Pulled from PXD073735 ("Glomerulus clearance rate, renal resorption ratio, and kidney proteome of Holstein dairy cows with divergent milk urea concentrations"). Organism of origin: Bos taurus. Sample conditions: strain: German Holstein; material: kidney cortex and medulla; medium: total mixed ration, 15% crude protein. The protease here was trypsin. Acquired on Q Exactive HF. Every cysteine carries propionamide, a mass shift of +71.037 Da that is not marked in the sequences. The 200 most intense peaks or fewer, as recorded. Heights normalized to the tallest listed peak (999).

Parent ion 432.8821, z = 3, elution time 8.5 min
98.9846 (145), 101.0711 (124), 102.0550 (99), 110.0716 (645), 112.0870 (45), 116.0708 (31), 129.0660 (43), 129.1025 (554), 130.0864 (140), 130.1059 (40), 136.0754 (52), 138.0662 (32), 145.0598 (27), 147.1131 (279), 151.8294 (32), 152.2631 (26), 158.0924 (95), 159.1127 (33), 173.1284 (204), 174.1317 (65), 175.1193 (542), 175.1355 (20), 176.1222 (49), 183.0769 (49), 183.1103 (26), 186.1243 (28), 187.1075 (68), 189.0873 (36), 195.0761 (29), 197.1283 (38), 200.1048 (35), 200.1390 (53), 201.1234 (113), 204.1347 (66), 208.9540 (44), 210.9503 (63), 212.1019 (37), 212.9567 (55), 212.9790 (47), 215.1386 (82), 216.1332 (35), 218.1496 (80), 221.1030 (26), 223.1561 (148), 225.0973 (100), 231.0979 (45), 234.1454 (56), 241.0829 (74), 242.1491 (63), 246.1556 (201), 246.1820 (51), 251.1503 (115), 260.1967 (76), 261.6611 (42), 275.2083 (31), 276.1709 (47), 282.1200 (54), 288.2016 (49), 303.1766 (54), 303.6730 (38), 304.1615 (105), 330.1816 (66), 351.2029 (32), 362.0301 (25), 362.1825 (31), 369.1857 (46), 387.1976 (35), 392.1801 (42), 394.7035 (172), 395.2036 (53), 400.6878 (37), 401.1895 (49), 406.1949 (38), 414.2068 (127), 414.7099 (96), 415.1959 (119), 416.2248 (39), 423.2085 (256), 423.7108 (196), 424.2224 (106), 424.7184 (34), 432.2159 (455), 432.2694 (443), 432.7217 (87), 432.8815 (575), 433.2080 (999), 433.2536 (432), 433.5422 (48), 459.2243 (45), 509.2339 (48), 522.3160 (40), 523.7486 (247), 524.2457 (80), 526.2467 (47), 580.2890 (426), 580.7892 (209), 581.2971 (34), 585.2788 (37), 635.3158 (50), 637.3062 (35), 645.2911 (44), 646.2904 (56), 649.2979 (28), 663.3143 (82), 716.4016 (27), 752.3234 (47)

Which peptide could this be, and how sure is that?
HLEEERQEAR (confident, 99%)

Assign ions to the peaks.
  101.0711 Q immonium
  102.0550 E immonium
  110.0716 H immonium
  112.0870 R-NH3 immonium
  158.0924 y1-NH3
  175.1193 y1
  176.1222 y1 13C
  223.1561 a2
  246.1556 y2
  251.1503 b2
  330.1816 y5^2
  362.1825 b3-H2O
  387.1976 y9^3
  394.7035 y6^2
  395.2036 y6^2 13C
  414.2068 ERQ internal
  415.1959 EER internal
  432.8815 precursor^3
  459.2243 y7^2
  509.2339 b4
  523.7486 y8^2
  524.2457 y8^2 13C
  526.2467 b8^2
  580.2890 y9^2
  580.7892 y9^2 13C